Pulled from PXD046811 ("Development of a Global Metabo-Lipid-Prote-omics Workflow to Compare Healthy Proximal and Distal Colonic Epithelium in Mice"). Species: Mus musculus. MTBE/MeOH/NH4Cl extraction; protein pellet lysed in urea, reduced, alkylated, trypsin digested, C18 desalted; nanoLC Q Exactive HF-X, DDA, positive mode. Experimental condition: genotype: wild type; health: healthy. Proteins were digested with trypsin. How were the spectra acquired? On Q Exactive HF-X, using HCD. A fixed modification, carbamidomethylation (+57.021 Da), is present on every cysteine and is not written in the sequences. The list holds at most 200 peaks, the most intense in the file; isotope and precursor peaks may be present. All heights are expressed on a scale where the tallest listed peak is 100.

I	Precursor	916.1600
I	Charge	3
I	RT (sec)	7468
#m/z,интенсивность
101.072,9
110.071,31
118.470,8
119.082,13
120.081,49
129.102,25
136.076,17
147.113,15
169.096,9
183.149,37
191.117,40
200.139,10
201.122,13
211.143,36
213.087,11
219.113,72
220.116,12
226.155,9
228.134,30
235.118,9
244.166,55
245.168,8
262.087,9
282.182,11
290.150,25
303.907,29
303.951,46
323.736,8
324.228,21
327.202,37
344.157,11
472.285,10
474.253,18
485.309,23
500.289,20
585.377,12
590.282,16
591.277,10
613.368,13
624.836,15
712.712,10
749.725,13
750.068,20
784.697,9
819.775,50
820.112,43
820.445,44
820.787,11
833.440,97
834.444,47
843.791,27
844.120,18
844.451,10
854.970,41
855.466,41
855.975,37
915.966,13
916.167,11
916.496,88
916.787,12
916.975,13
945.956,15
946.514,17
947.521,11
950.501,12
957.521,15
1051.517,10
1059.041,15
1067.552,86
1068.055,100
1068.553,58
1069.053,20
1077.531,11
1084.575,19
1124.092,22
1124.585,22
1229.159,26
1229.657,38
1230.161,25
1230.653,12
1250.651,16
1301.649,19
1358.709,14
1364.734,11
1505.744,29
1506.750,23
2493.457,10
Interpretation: AFAPILPHLAEEVFQHIPYVTEPK (90%)
PTMs: none
Molecular formula: C132H196N30O34
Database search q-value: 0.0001
From protein: Isoleucine--tRNA ligase, mitochondrial (Iars2, Q8BIJ6)
Position in protein: 833-856
Species: Mus musculus
Peak identities: [(101.07, "imm Q"), (110.07, "imm H"), (120.08, "imm F"), (129.10, "y1-H2O"), (136.08, "imm Y"), (147.11, "y1"), (169.10, "internal-AP"), (183.15, "internal-PI-CO"), (191.12, "a2"), (201.12, "internal-VT"), (211.14, "internal-PI"), (219.11, "b2"), (220.12, "b2 13C"), (226.16, "y2-H2O"), (235.12, "internal-PH"), (244.17, "y2"), (245.17, "y2 13C"), (282.18, "internal-API"), (290.15, "b3"), (324.23, "internal-PIL"), (474.25, "y4"), (500.29, "b5"), (585.38, "a6"), (590.28, "internal-PYVTE"), (613.37, "b6"), (819.78, "y21^3"), (820.11, "y21^3 13C"), (820.45, "y21^3 13C2"), (833.44, "y7"), (834.44, "y7 13C"), (946.51, "y8"), (947.52, "y8 13C"), (950.50, "y16^2"), (957.52, "b17^2"), (1059.04, "y18-NH3^2"), (1067.55, "y18^2"), (1068.06, "y18^2 13C"), (1068.55, "y18^2 13C2"), (1069.05, "y18^2 13C3"), (1124.09, "y19^2"), (1124.59, "y19^2 13C"), (1229.16, "y21^2"), (1229.66, "y21^2 13C"), (1230.16, "y21^2 13C2"), (1230.65, "y21^2 13C3"), (1358.71, "y11")]